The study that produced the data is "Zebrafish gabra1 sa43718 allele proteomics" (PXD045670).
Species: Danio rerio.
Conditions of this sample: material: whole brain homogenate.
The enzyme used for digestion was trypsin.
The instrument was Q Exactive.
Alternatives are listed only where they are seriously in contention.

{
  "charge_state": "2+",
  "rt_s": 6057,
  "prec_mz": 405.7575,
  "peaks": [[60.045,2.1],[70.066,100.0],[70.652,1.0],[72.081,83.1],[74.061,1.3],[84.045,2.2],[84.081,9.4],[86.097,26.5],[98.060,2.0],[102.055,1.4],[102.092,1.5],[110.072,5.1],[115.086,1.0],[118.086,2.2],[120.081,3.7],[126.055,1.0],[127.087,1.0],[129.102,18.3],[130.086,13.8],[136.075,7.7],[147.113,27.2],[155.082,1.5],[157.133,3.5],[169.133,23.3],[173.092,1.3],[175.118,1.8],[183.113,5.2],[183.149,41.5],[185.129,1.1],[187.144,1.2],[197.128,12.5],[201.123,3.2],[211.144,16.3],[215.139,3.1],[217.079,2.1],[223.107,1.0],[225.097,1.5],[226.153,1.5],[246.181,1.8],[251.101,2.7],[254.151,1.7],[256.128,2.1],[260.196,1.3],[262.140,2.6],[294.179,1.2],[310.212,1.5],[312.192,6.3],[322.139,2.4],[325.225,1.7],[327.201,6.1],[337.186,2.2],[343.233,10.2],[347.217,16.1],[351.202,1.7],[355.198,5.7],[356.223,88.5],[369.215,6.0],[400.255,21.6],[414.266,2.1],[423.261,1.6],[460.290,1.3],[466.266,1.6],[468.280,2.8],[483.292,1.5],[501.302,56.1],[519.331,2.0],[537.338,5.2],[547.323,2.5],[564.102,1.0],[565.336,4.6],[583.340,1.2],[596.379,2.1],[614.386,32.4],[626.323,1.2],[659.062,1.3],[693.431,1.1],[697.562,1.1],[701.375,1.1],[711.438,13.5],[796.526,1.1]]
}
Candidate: VPLTGPVK
P(correct): 0.99
Modified residues: none; Elemental formula: C38H67N9O10; Error: -0.8 ppm; Bond coverage: 7 of 7; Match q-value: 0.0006; Precursor neutral mass: 809.500 Da; Order not fixed by the main ion series: none
Annotation: 147.113: y1; 246.181: y2; 343.233: y3; 400.255: y4; 501.302: y5; 614.386: y6; 711.438: y7; 356.223: y7^2+; 197.128: b2; 310.212: b3; 468.280: b5; 565.336: b6; 129.102: y1-H2O; 130.086: y1-NH3; 325.225: y3-H2O; 483.292: y5-H2O; 596.379: y6-H2O; 693.431: y7-H2O; 347.217: y7-H2O^2+; 547.323: b6-H2O; 169.133: a2; 537.338: a6; 127.087: internal-GP-CO; 155.082: internal-GP; 183.149: internal-PL-CO; 187.144: internal-LT-CO; 211.144: internal-PL; 215.139: internal-LT; 254.151: internal-GPV; 256.128: internal-TGP; 294.179: internal-PLT-H2O; 312.192: internal-PLT; 355.198: internal-TGPV; 369.215: internal-PLTG; 466.266: internal-PLTGP; 70.066: immonium P; 72.081: immonium V; 74.061: immonium T; 84.081: immonium K-NH3; 86.097: immonium L/I